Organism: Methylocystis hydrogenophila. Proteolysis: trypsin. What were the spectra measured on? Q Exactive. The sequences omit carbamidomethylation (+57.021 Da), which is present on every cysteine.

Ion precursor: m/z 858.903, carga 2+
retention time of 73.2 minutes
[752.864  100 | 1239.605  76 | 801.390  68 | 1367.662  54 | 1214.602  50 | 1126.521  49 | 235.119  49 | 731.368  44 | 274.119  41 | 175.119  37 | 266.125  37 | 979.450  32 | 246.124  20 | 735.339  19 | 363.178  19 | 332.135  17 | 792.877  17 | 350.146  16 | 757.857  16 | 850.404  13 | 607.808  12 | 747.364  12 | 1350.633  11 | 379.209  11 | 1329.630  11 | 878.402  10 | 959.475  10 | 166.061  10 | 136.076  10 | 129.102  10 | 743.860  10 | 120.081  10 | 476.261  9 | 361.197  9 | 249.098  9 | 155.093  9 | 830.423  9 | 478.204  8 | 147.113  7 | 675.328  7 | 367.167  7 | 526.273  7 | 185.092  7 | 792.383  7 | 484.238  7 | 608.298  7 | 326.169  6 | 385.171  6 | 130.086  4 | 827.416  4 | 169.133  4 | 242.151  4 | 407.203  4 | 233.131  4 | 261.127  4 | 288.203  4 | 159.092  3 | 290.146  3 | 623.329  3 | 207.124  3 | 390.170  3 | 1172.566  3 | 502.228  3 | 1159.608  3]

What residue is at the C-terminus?
Arginine (R).

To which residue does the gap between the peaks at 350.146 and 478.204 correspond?
Measured gap 128.058 versus residue mass 128.059: a match to glutamine (Q).

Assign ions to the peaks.
mz,ion
120.081,immonium F
175.119,y1
185.092,a2
207.124,int PH-CO
235.119,int PH
242.151,int QL
266.125,int HQ
290.146,y2
332.135,b3-H2O
350.146,b3
363.178,int PHQ
379.209,int HQL
476.261,int PHQL
478.204,b4
526.273,int HQLF
623.329,int PHQLF
675.328,y11-H2O++
743.860,y12-H2O++
747.364,y6
752.864,y12++
792.383,y13-H2O++
792.877,y13-NH3++
801.390,y13++
878.402,y7
979.450,y8
1126.521,y9
1239.605,y10
1350.633,y11-NH3
1367.662,y11

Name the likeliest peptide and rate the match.
1. DPHQLFTMNELTDR | 99%

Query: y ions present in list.
y1, y2, y6, y7, y8, y9, y10, y11, y12 and y13.

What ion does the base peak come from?
The ion y12++ accounts for m/z 752.864: the last 12 residues (HQLFTMNELTDR), charge 2+.

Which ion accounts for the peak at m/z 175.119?
m/z 175.119 is assigned as y1, that is, the last residue (R), charge 1+.

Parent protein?
Alpha/beta hydrolase (EHO51_10990, A0A3G8M7Y7, Methylocystis rosea), residues 158 to 171 (shared; other genes: 1).